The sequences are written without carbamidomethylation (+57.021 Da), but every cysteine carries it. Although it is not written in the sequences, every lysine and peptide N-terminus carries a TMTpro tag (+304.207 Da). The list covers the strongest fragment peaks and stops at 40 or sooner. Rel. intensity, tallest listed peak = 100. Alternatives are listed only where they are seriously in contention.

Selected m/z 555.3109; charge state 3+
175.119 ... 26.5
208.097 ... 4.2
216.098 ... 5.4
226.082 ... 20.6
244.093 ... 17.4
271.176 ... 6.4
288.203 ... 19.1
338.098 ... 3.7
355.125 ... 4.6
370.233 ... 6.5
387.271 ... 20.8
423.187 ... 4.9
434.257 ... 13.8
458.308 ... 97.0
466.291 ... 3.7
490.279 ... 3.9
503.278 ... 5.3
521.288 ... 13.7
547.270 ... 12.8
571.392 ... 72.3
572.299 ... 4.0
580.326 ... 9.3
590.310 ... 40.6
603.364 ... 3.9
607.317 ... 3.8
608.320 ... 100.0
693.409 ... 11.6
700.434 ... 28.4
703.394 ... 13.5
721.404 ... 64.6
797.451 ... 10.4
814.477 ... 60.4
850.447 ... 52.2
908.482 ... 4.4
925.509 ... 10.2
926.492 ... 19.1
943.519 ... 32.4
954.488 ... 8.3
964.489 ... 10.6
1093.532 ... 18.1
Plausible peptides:
  ESSIENEIAVLR | 99%
Modifications: only the fixed ones
Chemical formula: C65[13C]7H123N17[15N]2O25
Calculated mass: 1662.9113 Da
Explained intensity: 92%
Bonds covered: 11 of 11
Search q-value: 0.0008
From protein: Calcium/calmodulin-dependent protein kinase type 1D (Camk1d, Q8BW96)
Residues: 63-74
Peak annotations: 608.32 -> b3, 458.31 -> y4, 571.39 -> y5, 721.40 -> b4, 814.48 -> y7, 850.45 -> b5, 590.31 -> b3-18, 943.52 -> y8, 700.43 -> y6, 175.12 -> y1, 387.27 -> y3, 226.08 -> internal-EN-18, 288.20 -> y2, 926.49 -> y8-17, 1093.53 -> b7, 244.09 -> internal-EN, 434.26 -> b1, 521.29 -> b2, 703.39 -> b4-18, 693.41 -> a4, 964.49 -> b6, 797.45 -> y7-17, 925.51 -> y8-18, 580.33 -> a3, 271.18 -> y2-17, 216.10 -> internal-EN-28, 503.28 -> b2-18

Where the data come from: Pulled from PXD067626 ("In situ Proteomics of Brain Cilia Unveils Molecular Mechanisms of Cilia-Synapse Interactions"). Source species: Mus musculus. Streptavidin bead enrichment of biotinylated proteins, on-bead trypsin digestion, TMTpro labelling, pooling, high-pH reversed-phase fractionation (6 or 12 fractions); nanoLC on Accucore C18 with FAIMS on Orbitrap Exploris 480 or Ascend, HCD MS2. Proteins were cut into peptides with trypsin. Fragmentation = HCD.